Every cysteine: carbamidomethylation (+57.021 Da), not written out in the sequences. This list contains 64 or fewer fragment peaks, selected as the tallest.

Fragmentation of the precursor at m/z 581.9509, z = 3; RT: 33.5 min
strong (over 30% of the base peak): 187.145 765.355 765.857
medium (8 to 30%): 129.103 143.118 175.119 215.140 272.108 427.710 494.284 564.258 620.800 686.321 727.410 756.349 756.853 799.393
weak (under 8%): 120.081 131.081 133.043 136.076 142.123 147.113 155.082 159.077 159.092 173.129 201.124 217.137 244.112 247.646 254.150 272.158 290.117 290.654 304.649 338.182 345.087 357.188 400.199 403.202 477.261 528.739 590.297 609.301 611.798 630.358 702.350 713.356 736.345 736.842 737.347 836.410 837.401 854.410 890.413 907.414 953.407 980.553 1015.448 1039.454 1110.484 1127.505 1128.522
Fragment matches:
m/z 175.119: y1
m/z 494.284: y3
m/z 247.646: y3++
m/z 854.410: y7
m/z 427.710: y7++
m/z 528.739: y9++
m/z 1127.505: y10
m/z 564.258: y10++
m/z 620.800: y11++
m/z 686.321: y12++
m/z 736.842: y13++
m/z 765.355: y14++
m/z 215.140: b2
m/z 272.158: b3
m/z 477.261: y3-NH3
m/z 736.345: y6-NH3
m/z 836.410: y7-H2O
m/z 1039.454: y9-NH3
m/z 1110.484: y10-NH3
m/z 611.798: y11-H2O++
m/z 756.349: y14-H2O++
m/z 254.150: b3-H2O
m/z 187.145: a2
m/z 131.081: int. GT-CO
m/z 159.077: int. GT
m/z 272.108: int. GTM-H2O
m/z 290.117: int. GTM
m/z 403.202: int. LGTM
m/z 136.076: immonium Y
m/z 737.347: y13++ iso1
m/z 756.853: y14-H2O++ iso1
m/z 765.857: y14++ iso1
Hits: {"TLGTMIASDTSGDYRR": 0.99}
Chemical formula: C71H118N22O27S
Mass error: +2.9 ppm
Cleavages seen: 9 of 15
Source protein: Annexin (ANXA7, A0A8D1H0T0)
Location: 543-558
Protein's organism: Sus scrofa
Precursor neutral mass: 1742.831 Da
Residues whose order the peaks leave open: T1-L2, S8-D9, T10-D13, Y14-R15

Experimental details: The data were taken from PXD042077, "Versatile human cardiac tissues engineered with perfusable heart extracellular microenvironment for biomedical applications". The material is from Sus scrofa domesticus. The sample: material: decellularized heart extracellular matrix hydrogel. The sample was digested using trypsin. The spectra come from Q Exactive HF, and fragmentation was by HCD.